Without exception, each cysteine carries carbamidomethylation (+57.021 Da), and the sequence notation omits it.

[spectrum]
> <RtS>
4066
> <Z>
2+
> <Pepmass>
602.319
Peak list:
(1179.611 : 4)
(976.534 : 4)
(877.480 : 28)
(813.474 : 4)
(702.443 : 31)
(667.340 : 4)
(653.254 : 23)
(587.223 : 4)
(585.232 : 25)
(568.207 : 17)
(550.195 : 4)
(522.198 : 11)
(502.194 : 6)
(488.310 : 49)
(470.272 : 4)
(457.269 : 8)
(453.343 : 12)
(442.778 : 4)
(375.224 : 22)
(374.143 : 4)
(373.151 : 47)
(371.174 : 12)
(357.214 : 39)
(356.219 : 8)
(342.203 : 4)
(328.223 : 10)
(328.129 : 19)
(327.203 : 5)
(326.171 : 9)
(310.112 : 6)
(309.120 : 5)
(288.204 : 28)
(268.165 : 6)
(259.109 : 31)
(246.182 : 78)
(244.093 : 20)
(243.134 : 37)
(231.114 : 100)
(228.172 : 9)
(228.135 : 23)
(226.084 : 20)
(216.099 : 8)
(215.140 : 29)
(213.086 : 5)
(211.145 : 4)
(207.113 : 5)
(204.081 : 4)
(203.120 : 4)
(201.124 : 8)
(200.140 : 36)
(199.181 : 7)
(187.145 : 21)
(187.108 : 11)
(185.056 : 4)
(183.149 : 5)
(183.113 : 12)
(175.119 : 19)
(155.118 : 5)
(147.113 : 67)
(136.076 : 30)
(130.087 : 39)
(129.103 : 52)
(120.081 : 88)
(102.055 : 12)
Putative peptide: (pyro)-QFNETILEVK (99%)
PTMs: cyclisation to pyroglutamate on the N-terminus | Elemental formula: C55H86N12O18 | Intensity explained: 69% | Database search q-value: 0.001 | Order taken from the database: Q1-F2, T5-I6
Ions assigned:
Imm-E	102.06
Imm-F	120.08
y1-H2O	129.10
y1-NH3	130.09
y1	147.11
internal-TI-CO	187.15
internal-TI	215.14
internal-NE-CO	216.10
internal-NE-H2O	226.08
y2-H2O	228.17
a2	231.11
internal-LE	243.13
internal-NE	244.09
y2	246.18
b2	259.11
internal-TIL	328.22
internal-LEV	342.20
internal-ILE	356.22
y3-H2O	357.21
b3	373.15
y3	375.22
internal-ETIL	457.27
y4	488.31
b4	502.19
b5-H2O	585.23
y6	702.44
y7-H2O	813.47

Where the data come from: Recorded for this sample: organism: Treponema sp. T19; material: cell pellet. Peptides were generated by digestion with trypsin. Instrument | Q Exactive.